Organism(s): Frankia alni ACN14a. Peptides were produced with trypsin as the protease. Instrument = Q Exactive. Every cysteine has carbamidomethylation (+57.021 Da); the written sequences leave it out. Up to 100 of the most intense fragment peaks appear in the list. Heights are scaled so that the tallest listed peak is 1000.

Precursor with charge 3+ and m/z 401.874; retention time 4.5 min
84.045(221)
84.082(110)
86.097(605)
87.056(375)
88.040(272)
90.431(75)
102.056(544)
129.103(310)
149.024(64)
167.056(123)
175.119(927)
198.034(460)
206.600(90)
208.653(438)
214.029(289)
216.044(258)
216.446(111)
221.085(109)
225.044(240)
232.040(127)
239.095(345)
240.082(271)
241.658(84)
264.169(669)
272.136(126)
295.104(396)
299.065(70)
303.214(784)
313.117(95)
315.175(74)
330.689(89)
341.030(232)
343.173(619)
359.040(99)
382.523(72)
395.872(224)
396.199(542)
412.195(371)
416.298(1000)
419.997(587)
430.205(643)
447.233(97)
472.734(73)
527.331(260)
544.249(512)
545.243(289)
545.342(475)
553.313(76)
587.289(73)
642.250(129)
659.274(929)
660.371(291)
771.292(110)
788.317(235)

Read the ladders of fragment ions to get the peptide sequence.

The precursor ion (m/z 401.874, charge 3+) has a neutral mass of 1202.600 Da.

y series, reading in from the C-terminus, initial value water plus a proton (19.018):
y1 175.119: +156.101 = R
y2 303.214: +128.095 = K
y3 416.298: +113.084 = L/I
y4 545.342: +129.044 = E
y5 660.371: +115.029 = D
Whole peptide (MH+) minus the last y ion: 543.24 = an open gap

From the N-terminus, the b series, with one proton (1.007) as its origin:
b2 272.136: +271.129 = a gap, perhaps D + R
b3 343.173: +71.037 = A
b4 430.205: +87.032 = S
b5 544.249: +114.044 = N
b6 659.274: +115.025 = D
b7 788.317: +129.043 = E
(MH+ - H2O) less the final b ion: 397.28 = an open gap

These singly charged ions give only part of the sequence: [271.129]ASNDELKR. L is written for L/I.

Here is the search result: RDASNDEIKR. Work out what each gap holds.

RD accounts for the 271.129 gap (calc. 271.128).
The whole peptide comes to 1202.600 Da, against 1202.600 measured.

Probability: 99%
Explained peaks:
* 175.119 = y_1
* 303.214 = y_2
* 416.298 = y_3
* 208.653 = y_3^2
* 545.342 = y_4
* 660.371 = y_5
* 330.689 = y_5^2
* 272.136 = b_2
* 343.173 = b_3
* 430.205 = b_4
* 544.249 = b_5
* 659.274 = b_6
* 788.317 = b_7
* 527.331 = y_4-18
* 264.169 = y_4-18^2
* 412.195 = b_4-18
* 206.600 = b_4-18^2
* 642.250 = b_6-17
* 771.292 = b_7-17
* 315.175 = a_3
* 395.872 = p-18^3
* 396.199 = p-17^3
* 84.045 = imm. E-18
* 84.082 = imm. K-17
* 86.097 = imm. L/I
* 87.056 = imm. N
* 88.040 = imm. D
* 102.056 = imm. E